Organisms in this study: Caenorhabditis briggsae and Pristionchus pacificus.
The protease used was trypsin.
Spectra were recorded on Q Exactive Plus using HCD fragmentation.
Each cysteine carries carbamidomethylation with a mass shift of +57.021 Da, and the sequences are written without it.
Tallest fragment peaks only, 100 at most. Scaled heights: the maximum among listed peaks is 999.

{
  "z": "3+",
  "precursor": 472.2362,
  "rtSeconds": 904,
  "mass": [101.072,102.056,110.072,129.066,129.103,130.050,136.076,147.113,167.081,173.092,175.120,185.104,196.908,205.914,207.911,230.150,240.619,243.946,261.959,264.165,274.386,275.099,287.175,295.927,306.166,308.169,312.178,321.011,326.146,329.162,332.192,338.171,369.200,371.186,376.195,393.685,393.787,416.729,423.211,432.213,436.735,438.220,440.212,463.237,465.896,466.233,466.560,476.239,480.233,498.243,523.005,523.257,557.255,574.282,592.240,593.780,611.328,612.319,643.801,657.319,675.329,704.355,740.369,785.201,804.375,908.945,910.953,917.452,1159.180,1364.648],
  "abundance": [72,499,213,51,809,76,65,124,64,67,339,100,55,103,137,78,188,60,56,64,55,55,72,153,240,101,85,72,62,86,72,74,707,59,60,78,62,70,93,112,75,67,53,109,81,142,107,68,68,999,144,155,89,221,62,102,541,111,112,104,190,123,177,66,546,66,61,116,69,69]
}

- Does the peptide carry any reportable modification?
  No, none to report.

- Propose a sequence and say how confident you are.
  KTTQDTEIEGHR
ID confidence: high
Alternatives: -

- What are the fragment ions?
  imm. Q 101.072, imm. E 102.056, imm. H 110.072, y1 175.120, y3^2 185.104, b2 230.150, y4-H2O^2 240.619, y5^2 306.166, y2 312.178, b6-H2O^2 329.162, b6^2 338.171, y3 369.200, b7-H2O^2 393.685, precursor-H2O^3 466.233, precursor-NH3^3 466.560, y4-H2O 480.233, y4 498.243, b5-NH3 557.255, b5 574.282, y5 611.328, y11^2 643.801, b6-H2O 657.319, b6 675.329, y6 740.369, b7 804.375, b8 917.452

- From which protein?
  Major sperm protein (WBGene00098124, A0A2A6BLN1, Pristionchus pacificus), residues 369 to 380.

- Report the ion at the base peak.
  m/z 498.243 = y4; the last 4 residues (EGHR), charge 1+.

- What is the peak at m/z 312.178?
  The ion y2 gives the peak at m/z 312.178; it corresponds to the last 2 residues (HR), charge 1+.